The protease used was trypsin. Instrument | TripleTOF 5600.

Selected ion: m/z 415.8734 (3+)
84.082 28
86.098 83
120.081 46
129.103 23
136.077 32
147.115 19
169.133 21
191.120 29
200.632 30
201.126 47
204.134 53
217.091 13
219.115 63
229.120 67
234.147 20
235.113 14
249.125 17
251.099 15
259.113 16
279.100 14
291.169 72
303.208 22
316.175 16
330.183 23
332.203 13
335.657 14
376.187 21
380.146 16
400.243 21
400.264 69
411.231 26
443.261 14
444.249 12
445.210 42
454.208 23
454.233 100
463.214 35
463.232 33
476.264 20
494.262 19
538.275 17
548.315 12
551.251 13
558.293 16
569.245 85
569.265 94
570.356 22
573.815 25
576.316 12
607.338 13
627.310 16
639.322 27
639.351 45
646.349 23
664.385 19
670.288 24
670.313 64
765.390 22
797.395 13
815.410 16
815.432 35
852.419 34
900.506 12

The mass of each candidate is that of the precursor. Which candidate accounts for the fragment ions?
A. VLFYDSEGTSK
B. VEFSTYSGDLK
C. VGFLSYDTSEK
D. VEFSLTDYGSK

D

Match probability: 0.99
Marked peaks: y(4) at 454.233, y(5) at 569.265, imm. L/I at 86.098, y(3) at 291.169, b(2) at 229.120, y(6) at 670.313, a(2) at 201.126, imm. F at 120.081, b(4)-H2O at 445.210, b(4) at 463.214, y(8)-H2O at 852.419, imm. Y at 136.077, imm. K-NH3 at 84.082, y(1)-H2O at 129.103, y(7)-H2O at 765.390, b(3) at 376.187, y(2) at 234.147, y(1) at 147.115, b(5)-H2O at 558.293, internal TDY at 380.146, y(6)²⁺ at 335.657, internal DY at 279.100, y(5)-H2O at 551.251, a(5) at 548.315, b(5) at 576.316